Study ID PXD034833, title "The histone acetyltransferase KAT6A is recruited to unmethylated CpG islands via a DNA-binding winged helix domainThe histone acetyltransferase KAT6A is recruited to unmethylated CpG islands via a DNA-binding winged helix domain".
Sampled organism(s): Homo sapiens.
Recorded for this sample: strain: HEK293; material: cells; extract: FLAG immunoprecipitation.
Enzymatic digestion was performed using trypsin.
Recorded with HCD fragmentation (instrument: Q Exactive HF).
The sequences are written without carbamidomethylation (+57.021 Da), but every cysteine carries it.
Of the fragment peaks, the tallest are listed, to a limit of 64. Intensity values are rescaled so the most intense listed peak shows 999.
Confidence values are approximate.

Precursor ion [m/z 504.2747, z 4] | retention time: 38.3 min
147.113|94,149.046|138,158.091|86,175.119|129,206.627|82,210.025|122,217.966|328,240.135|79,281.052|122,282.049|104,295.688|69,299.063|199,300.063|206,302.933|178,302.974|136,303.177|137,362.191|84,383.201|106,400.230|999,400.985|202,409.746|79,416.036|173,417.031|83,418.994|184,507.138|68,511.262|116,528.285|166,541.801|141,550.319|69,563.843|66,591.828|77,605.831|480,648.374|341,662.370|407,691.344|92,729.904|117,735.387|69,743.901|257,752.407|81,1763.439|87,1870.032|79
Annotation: [(158.09, "y1-NH3+"), (175.12, "y1+"), (303.18, "y3+"), (383.20, "y4-NH3+"), (400.23, "y4+"), (511.26, "y5-NH3+"), (528.29, "y5+"), (541.80, "b9++"), (605.83, "b10++"), (662.37, "b11++"), (735.39, "b12-NH3++"), (743.90, "b12++")]
Shortlist:
1) IRNKDRPAMQLYQPGAR 0.90
Chemical formula: C86H144N30O24S; Monoisotopic mass: 2013.0690 Da; Precursor mass error: +0.3 ppm; Explained intensity: 45%; Bonds covered: 7 of 16; Protein: Regulator of nonsense transcripts 3B (UPF3B, Q9BZI7); Protein's organism: Homo sapiens